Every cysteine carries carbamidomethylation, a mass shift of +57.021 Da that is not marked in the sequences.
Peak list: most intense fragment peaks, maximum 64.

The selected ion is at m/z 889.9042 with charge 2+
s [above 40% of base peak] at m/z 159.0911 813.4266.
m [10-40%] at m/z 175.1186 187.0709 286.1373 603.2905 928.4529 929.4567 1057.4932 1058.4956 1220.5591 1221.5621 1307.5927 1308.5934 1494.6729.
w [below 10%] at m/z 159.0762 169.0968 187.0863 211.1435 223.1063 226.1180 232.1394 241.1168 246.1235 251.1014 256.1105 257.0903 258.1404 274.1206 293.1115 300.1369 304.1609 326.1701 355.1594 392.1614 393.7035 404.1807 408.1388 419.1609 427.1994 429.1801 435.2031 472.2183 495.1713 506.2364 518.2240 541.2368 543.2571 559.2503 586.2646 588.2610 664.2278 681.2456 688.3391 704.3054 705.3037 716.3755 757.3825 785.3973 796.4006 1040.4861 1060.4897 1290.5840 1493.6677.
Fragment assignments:
175.12  y1
304.16  y2
435.20  y3
506.24  y4
603.29  y5
716.38  y6
813.43  y7
928.45  y8
1057.49  y9
1220.56  y10
1307.59  y11
1493.67  y12
187.07  b2
286.14  b3
472.22  b4
559.25  b5
586.26  y5-17
796.40  y7-17
541.24  b5-18
704.31  b6-18
159.08  a2
169.10  internal-PA
211.14  internal-PL
223.11  internal-SY-28
246.12  internal-WS-28
251.10  internal-SY
274.12  internal-WS
293.11  internal-YE
300.14  internal-PAM
326.17  internal-DPL
408.14  internal-YED
429.18  internal-PAME
495.17  internal-SYED
159.09  W immonium
929.46  y8 iso1
1058.50  y9 iso1
1221.56  y10 iso1
What it could be:
  DAVWSYEDPLPAMER - firm
PTMs: none
Elemental formula: C79H115N19O26S
Theoretical neutral mass: 1777.7981 Da
Intensity explained: 79%
Cleavages seen: 13 of 14
From protein: DUF427 domain-containing protein (SPO2858, Q5LPJ0)
Protein's organism: Ruegeria pomeroyi
Measured neutral mass: 1777.794 Da

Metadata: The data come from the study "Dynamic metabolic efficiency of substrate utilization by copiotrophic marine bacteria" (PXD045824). Species in the dataset: Alteromonas macleodii and Ruegeria pomeroyi DSS-3. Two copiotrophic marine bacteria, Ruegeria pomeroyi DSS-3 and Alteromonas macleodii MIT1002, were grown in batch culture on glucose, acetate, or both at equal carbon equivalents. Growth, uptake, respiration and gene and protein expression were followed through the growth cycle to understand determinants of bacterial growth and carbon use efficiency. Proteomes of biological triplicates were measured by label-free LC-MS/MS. Digestion: trypsin. Mass spectrometer used: Orbitrap Fusion.